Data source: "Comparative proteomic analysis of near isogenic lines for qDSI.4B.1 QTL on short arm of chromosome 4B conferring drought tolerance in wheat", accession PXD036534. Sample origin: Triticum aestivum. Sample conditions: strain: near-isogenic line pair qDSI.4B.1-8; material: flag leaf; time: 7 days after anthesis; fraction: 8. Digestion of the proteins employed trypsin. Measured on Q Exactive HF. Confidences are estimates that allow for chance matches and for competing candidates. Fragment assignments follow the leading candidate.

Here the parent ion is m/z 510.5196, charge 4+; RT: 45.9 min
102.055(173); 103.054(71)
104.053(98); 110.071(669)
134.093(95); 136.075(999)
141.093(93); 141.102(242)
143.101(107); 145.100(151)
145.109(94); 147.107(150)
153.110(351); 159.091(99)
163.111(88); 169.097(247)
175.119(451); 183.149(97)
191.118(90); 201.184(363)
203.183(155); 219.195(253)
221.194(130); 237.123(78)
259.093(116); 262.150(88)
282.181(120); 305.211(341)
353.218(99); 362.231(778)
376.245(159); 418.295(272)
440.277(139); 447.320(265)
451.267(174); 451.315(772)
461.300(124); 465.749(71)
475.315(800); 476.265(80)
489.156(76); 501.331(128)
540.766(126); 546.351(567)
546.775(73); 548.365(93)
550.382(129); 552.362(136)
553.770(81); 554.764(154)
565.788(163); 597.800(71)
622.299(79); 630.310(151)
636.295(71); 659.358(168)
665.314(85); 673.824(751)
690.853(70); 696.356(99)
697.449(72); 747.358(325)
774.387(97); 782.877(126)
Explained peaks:
102.06: Imm-E
110.07: Imm-H
136.08: Imm-Y
175.12: y1
305.21: whole tag
362.23: b1
447.32: a2
451.27: y3
465.75: y7++
475.32: b2
546.35: b3
565.79: y9++
630.31: y10++
659.36: y5
665.31: y11-NH3++
673.82: y11++
690.85: b10++
747.36: y12++
774.39: y6
782.88: y13++
Peptide candidates:
1) (itraq8)-GLAFSEAERDAHYLR	firm, 99%
Elemental formula: C83[13C]7H139N26[15N]O27 | Mass error: -2.3 ppm | Intensity explained: 53% | Precursor neutral mass: 2038.049 Da | Residues the ladder does not order: A7-E8, A11-H12, Y13-L14